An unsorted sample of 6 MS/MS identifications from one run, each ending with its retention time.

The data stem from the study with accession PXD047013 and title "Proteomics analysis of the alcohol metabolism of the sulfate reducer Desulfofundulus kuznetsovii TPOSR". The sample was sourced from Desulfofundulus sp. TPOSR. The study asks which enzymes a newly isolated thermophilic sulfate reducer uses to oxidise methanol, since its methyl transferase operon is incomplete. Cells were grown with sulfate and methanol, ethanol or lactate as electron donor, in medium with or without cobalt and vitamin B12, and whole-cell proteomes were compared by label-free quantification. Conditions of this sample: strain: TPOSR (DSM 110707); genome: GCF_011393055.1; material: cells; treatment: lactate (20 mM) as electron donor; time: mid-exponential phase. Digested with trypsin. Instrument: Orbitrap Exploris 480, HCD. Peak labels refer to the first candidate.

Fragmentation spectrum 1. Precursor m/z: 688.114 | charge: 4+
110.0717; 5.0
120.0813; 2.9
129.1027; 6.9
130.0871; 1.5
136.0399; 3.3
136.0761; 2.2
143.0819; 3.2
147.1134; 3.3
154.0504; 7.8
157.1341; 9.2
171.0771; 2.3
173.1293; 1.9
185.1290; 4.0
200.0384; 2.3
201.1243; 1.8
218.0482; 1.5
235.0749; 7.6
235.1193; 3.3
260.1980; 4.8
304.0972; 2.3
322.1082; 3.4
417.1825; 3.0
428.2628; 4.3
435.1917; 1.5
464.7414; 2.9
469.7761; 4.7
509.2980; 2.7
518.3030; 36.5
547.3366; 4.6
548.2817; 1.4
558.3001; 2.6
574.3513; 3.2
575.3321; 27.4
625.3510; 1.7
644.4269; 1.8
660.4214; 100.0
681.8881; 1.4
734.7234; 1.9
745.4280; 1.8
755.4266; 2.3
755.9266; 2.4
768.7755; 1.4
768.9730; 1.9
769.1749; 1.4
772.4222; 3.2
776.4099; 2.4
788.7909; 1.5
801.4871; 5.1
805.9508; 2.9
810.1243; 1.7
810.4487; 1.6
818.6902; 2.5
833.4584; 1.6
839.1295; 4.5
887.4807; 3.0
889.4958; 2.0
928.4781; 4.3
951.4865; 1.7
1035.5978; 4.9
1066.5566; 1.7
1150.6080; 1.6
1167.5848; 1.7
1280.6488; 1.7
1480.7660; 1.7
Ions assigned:
- 147.1134: y1
- 260.1980: y2
- 801.4871: y7
- 469.7761: y8^2
- 1035.5978: y9
- 518.3030: y9^2
- 625.3510: y11^2
- 681.8881: y12^2
- 755.4266: y13^2
- 805.9508: y14^2
- 887.4807: y15^2
- 734.7234: y19^3
- 772.4222: y20^3
- 810.1243: y21^3
- 839.1295: y22^3
- 235.0749: b2
- 322.1082: b3
- 435.1917: b4
- 548.2817: b5
- 129.1027: y1-18
- 130.0871: y1-17
- 509.2980: y9-18^2
- 171.0771: b2-64
- 304.0972: b3-18
- 417.1825: b4-18
- 110.0717: Imm-H
- 120.0813: Imm-F
- 136.0761: Imm-Y
- 755.9266: y13^2+i
Best candidate: SM[Oxidation]SLLADNKYTFIVDPHANKVEIK - almost certain, 99%
RT (min): 28.1

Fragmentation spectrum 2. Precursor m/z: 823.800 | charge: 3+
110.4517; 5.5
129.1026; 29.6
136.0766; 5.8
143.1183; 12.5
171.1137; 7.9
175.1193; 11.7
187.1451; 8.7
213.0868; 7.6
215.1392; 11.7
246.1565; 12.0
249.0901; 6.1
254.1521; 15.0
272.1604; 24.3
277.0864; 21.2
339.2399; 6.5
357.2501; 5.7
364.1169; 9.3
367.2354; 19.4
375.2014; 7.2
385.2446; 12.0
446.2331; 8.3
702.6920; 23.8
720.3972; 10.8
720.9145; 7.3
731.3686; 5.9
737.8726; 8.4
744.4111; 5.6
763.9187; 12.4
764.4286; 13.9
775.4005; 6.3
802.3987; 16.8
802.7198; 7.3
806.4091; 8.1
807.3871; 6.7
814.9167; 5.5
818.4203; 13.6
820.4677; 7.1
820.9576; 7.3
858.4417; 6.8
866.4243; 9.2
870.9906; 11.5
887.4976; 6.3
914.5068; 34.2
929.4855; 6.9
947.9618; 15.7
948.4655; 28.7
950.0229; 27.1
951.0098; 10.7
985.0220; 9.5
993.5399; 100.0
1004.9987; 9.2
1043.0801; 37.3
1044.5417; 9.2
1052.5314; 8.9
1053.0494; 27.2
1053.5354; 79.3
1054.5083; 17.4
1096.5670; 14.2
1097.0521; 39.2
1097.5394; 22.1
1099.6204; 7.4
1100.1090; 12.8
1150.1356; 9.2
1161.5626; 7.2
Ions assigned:
- 375.2014: y4
- 446.2331: y5
- 720.3972: y13^2
- 763.9187: y14^2
- 820.4677: y15^2
- 870.9906: y16^2
- 914.5068: y17^2
- 950.0229: y18^2
- 993.5399: y19^2
- 1043.0801: y20^2
- 1099.6204: y21^2
- 1150.1356: y22^2
- 171.1137: b2
- 272.1604: b3
- 385.2446: b4
- 129.1026: y1-18
- 985.0220: y19-17^2
- 254.1521: b3-18
- 367.2354: b4-18
- 143.1183: a2
- 357.2501: a4
Best candidate: GITLVSASTLSPELREQLKAGGNK - almost certain, 99%
RT (min): 28.8

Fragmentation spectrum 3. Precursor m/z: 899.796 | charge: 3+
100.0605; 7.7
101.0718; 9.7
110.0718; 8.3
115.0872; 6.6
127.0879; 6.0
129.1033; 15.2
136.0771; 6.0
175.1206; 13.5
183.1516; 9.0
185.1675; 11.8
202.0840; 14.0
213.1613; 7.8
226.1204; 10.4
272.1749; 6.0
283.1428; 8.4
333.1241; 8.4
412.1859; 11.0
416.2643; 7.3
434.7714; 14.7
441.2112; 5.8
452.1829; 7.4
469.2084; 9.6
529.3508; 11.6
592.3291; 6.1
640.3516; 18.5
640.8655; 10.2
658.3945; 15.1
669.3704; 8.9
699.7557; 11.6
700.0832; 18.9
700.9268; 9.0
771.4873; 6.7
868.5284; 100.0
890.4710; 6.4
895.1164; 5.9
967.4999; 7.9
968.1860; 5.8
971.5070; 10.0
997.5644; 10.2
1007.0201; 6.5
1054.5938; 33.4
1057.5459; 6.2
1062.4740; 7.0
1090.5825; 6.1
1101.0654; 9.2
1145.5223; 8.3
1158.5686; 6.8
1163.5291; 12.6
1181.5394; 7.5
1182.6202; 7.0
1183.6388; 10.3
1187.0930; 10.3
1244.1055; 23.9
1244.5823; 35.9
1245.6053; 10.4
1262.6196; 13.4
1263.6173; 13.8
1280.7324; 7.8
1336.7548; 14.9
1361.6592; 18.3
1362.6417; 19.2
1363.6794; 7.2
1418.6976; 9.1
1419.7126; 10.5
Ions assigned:
- 175.1206: y1
- 416.2643: y3
- 529.3508: y4
- 658.3945: y5
- 771.4873: y6
- 868.5284: y7
- 434.7714: y7^2
- 997.5644: y8
- 1054.5938: y9
- 640.3516: y11^2
- 1336.7548: y12
- 202.0840: b2
- 333.1241: b3
- 1062.4740: b9
- 1163.5291: b10
- 1361.6592: b12
- 1418.6976: b13
- 1145.5223: b10-18
- 1244.5823: b11-18
- 226.1204: int PQ
- 283.1428: int GPQ
- 412.1859: int PQGE
- 101.0718: Imm-Q
- 110.0718: Imm-H
- 136.0771: Imm-Y
- 1419.7126: b13+i
Best candidate: SNMYQSLHTTVVGPQGEPLEIQIR - almost certain, 99%
RT (min): 32.7

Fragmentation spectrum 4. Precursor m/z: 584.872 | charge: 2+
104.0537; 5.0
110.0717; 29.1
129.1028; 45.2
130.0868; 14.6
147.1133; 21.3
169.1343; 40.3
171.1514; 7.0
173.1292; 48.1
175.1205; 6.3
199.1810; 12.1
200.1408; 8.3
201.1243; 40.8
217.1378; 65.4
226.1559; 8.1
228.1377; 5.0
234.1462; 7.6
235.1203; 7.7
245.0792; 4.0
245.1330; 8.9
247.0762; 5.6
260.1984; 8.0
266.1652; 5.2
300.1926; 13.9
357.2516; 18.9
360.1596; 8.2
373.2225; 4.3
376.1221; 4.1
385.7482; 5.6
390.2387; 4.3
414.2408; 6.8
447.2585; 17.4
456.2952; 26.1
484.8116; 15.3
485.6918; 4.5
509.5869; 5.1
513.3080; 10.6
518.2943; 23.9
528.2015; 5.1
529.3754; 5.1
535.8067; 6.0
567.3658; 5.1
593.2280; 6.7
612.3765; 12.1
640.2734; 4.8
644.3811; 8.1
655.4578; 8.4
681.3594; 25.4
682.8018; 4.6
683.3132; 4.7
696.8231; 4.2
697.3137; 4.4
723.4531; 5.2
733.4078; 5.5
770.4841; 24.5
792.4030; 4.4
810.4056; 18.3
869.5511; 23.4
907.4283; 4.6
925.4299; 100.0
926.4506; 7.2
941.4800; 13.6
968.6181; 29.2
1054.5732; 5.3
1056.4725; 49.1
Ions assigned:
- 147.1133: y1
- 260.1984: y2
- 357.2516: y3
- 655.4578: y6
- 770.4841: y7
- 385.7482: y7^2
- 869.5511: y8
- 968.6181: y9
- 484.8116: y9^2
- 201.1243: b2
- 300.1926: b3
- 129.1028: y1-18
- 130.0868: y1-17
- 173.1292: a2
Best candidate: TVVVDAKVPLK - almost certain, 99%
Likely interfering peptide: IMDEYAGGVSK, charge 2, m/z 585.28; its peaks: y2 234.1462, b2 245.1330, b3 360.1596, y4 390.2387, y5 447.2585, y6 518.2943, y7 681.3594, y8 810.4056, y9 925.4299, y10 1056.4725
RT (min): 18.1

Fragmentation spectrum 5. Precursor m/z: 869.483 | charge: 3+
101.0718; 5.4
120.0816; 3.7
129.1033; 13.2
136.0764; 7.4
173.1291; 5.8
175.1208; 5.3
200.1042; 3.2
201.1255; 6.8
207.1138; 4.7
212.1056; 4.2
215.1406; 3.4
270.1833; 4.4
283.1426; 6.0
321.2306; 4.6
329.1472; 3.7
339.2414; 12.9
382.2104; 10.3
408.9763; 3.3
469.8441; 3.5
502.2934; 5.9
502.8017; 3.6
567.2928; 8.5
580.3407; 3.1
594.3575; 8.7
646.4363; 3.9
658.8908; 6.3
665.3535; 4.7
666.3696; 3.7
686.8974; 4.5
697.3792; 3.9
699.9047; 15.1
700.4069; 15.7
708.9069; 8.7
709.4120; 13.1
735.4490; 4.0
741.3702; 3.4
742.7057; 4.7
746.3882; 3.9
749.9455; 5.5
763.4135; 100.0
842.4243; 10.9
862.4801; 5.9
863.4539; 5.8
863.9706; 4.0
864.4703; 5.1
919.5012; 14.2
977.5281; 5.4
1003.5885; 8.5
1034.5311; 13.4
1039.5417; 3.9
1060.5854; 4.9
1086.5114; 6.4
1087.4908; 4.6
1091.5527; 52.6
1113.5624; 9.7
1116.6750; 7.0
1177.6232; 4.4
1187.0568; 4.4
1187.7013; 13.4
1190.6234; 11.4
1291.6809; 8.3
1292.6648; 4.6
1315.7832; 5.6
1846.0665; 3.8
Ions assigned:
- 175.1208: y1
- 567.2928: y5
- 666.3696: y6
- 763.4135: y7
- 382.2104: y7^2
- 862.4801: y8
- 919.5012: y9
- 1034.5311: y10
- 1091.5527: y11
- 1190.6234: y12
- 1291.6809: y13
- 339.2414: b3
- 646.4363: b6
- 1003.5885: b9
- 502.2934: b9^2
- 1116.6750: b10
- 1187.7013: b11
- 594.3575: b11^2
- 1315.7832: b12
- 708.9069: b13^2
- 746.3882: y7-17
- 321.2306: b3-18
- 699.9047: b13-18^2
- 700.4069: b13-17^2
- 749.9455: b14-17^2
- 863.9706: b17-18^2
- 864.4703: b17-17^2
- 173.1291: int TV-28
- 200.1042: int AQ
- 201.1255: int TV
- 329.1472: int VGDG
- 665.3535: int PPILED
- 101.0718: Imm-Q
- 136.0764: Imm-Y
- 709.4120: b13^2+i
Best candidate: KPIPPILEDLAQTVGDGVPVASYAR - almost certain, 99%
RT (min): 46.6

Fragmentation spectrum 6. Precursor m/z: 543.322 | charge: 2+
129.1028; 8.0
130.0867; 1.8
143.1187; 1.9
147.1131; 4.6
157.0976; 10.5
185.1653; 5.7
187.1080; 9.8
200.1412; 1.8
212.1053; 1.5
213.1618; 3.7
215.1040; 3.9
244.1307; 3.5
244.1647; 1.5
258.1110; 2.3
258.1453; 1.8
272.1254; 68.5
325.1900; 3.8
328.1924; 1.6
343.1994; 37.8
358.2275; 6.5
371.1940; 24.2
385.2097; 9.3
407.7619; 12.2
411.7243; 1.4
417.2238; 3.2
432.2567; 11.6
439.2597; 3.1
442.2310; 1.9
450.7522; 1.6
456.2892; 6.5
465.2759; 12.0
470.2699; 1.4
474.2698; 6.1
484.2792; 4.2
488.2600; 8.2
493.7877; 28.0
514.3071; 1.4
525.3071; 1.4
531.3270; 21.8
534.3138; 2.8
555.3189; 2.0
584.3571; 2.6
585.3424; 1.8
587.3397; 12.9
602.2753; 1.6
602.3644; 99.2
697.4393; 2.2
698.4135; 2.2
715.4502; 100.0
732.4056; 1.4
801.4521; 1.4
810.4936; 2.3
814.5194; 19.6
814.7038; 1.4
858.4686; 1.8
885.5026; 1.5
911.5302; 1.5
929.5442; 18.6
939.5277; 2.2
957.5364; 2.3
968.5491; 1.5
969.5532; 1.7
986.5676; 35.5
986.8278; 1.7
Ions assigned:
- 147.1131: y1
- 432.2567: y3
- 531.3270: y4
- 602.3644: y5
- 715.4502: y6
- 358.2275: y6^2
- 814.5194: y7
- 407.7619: y7^2
- 929.5442: y8
- 465.2759: y8^2
- 986.5676: y9
- 493.7877: y9^2
- 157.0976: b2
- 272.1254: b3
- 371.1940: b4
- 484.2792: b5
- 555.3189: b6
- 810.4936: b8
- 939.5277: b9
- 470.2699: b9^2
- 130.0867: y1-17
- 258.1453: y2-18
- 584.3571: y5-18
- 585.3424: y5-17
- 697.4393: y6-18
- 911.5302: y8-18
- 968.5491: y9-18
- 129.1028: a2
- 244.1307: a3
- 343.1994: a4
- 534.3138: parent-18^2
- 185.1653: int VI-28
- 187.1080: int DV-28
- 213.1618: int VI
- 215.1040: int DV
- 385.2097: int GDVI
- 969.5532: y9-18+i
Best candidate: VGDVIAVREK - almost certain, 99%
RT (min): 13.5